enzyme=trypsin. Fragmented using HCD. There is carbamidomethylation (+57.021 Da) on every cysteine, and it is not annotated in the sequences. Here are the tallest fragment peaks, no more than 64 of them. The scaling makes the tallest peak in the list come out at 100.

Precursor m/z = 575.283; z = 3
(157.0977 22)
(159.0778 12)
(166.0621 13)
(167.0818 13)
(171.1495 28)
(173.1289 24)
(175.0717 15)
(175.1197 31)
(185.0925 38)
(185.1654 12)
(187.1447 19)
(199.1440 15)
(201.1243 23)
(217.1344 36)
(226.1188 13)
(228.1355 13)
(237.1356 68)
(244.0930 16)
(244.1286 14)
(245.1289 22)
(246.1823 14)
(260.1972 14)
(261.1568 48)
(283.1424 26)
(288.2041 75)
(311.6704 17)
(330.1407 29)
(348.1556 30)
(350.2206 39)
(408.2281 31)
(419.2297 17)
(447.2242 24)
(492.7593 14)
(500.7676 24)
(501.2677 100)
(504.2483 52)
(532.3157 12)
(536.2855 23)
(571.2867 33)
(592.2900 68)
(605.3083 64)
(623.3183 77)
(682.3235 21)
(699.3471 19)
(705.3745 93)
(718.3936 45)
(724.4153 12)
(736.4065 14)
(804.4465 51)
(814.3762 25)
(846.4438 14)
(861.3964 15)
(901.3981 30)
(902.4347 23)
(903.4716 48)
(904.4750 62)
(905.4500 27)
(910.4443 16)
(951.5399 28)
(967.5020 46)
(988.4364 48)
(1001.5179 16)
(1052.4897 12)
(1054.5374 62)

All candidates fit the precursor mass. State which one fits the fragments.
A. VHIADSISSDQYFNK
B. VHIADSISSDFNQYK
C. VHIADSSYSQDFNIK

A. For the b and y ions, the match counts are 12 for A, 9 for B and 6 for C.

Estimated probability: 99%
Explained peaks: 623.3183: b6 | 237.1356: b2 | 605.3083: b6-H2O | 504.2483: b10-H2O 2+ | 261.1568: y2 | 988.4364: y8 | 718.3936: b7-H2O | 350.2206: b3 | 571.2867: y4 | 408.2281: y3 | 901.3981: y7 | 814.3762: y6 | 536.2855: b5 | 682.3235: y5-NH3 | 699.3471: y5 | 244.1286: y2-NH3 | 736.4065: b7